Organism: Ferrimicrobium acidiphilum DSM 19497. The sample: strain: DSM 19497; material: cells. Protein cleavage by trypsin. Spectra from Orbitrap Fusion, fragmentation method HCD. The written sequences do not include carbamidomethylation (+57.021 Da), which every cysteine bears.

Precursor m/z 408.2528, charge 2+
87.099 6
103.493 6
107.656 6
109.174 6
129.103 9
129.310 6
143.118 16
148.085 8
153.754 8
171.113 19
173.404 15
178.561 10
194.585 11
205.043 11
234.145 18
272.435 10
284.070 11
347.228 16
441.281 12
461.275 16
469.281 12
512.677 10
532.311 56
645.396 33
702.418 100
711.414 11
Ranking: {"LGLANLSK": "confident"}
Precursor mass error: -0.3 ppm
Matched intensity: 70%
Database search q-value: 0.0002
Protein: Menaquinol-cytochrome c reductase cytochrome c subunit (qcrC, A0A0D8FWD7)
Protein positions: 165-172
Specificity: one end was not made by the enzyme
Residues whose order the peaks leave open: S7-K8
Peak assignments: 702.418 = y7, 532.311 = y5, 645.396 = y6, 171.113 = b2, 234.145 = y2, 143.118 = a2, 347.228 = y3, 461.275 = y4, 441.281 = a5, 469.281 = b5, 129.103 = y1-H2O